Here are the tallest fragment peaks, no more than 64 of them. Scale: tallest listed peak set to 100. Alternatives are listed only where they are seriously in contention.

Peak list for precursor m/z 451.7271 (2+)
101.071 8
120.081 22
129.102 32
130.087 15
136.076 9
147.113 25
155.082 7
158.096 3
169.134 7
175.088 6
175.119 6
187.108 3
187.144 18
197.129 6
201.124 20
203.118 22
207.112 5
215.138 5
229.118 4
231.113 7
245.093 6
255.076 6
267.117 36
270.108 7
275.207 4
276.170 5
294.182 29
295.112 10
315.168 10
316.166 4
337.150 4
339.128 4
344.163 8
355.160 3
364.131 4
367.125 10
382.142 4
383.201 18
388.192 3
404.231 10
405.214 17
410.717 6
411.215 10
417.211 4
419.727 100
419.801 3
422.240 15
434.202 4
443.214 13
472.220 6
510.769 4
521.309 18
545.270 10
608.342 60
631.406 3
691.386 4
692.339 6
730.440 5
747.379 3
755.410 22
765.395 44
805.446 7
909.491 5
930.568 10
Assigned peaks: p-CH4SO++ (419.727), y5 (608.342), a2 (267.117), y1-H2O (129.102), y2 (294.182), y1 (147.113), y6 (755.410), F immonium (120.081), y4 (521.309), y3-NH3 (405.214), y3 (422.240), y1-NH3 (130.087), p-NH3++ (443.214), y3-H2O (404.231), internal-SVQ (315.168), b2 (295.112), b5-CH4SO (545.270), Q immonium (101.071), b2-CH4SO (231.113), b6-CH4SO (692.339), y2-H2O (276.170), b4-CH4SO (417.211), b3-H2O (364.131), b3 (382.142)
What it could be: {"M(ox)FSVQFK": 0.99}
Molecular formula: C42H63N9O11S
Mass error: +3.2 ppm
Explained intensity: 61%
Bonds covered: 6 of 6
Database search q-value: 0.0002
Residues whose order the peaks leave open: none

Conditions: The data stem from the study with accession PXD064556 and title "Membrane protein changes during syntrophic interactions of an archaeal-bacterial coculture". Organisms in this study: Nitratidesulfovibrio vulgaris str. Hildenborough and Methanococcus maripaludis S2. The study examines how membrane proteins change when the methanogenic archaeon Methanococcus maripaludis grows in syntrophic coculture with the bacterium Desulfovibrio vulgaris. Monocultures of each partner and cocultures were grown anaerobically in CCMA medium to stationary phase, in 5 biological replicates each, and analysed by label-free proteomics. The sample: treatment: monoculture; material: whole cells; medium: CCMA medium, anaerobic, 37 °C; time: stationary phase. Peptides were produced with trypsin as the protease. MS instrument: Orbitrap Exploris 480 | fragmentation: HCD.